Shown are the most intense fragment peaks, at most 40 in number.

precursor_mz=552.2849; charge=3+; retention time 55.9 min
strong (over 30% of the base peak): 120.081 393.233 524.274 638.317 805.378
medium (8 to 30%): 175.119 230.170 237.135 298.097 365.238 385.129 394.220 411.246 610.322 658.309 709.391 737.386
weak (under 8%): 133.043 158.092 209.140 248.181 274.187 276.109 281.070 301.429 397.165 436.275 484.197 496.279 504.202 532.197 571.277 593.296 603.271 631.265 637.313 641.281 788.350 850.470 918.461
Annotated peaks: 175.119 [y1 +R], 274.187 [y2 +V], 411.246 [y3 +H], 571.277 [y4 +C[Carbamidomethyl]], 658.309 [y5 +S], 805.378 [y6 +F], 918.461 [y7 +L], 393.233 [b1 +[TMT6plex]-Y], 524.274 [b2 +M], 638.317 [b3 +N], 737.386 [b4 +V], 850.470 [b5 +L], 158.092 [y1-NH3], 394.220 [y3-NH3], 641.281 [y5-NH3], 788.350 [y6-NH3], 365.238 [a1], 496.279 [a2], 610.322 [a3], 709.391 [a4], 209.140 [int. HV-CO], 237.135 [int. HV], 298.097 [int. C[Carbamidomethyl]H], 385.129 [int. SC[Carbamidomethyl]H], 397.165 [int. C[Carbamidomethyl]HV], 484.197 [int. SC[Carbamidomethyl]HV], 532.197 [int. FSC[Carbamidomethyl]H], 120.081 [F immonium], 133.043 [C(cam) immonium], 230.170 [tag ion]
Proposed peptide: [TMT6plex]-YMNVLFSC[Carbamidomethyl]HVR
Conf.: firm, 99%
Not ruled out: none close
Modified residues: a TMT 6/10/11-plex tag on the N-terminus and carbamidomethylation on C8
Elemental formula: C71[13C]4H116N19[15N]O18S2
Precursor mass error: +0.4 ppm
Intensity explained: 92%
Bonds covered: 10 of 10
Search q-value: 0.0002
Protein match: Unconventional myosin-Id (Myo1d, Q5SYD0)
Organism: Mus musculus
Order not shown by the fragments: none

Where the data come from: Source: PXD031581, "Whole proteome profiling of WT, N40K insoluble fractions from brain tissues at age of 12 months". The material is from Mus musculus. The proteins had been digested by trypsin. Acquisition details: instrument Q Exactive HF, fragmentation HCD.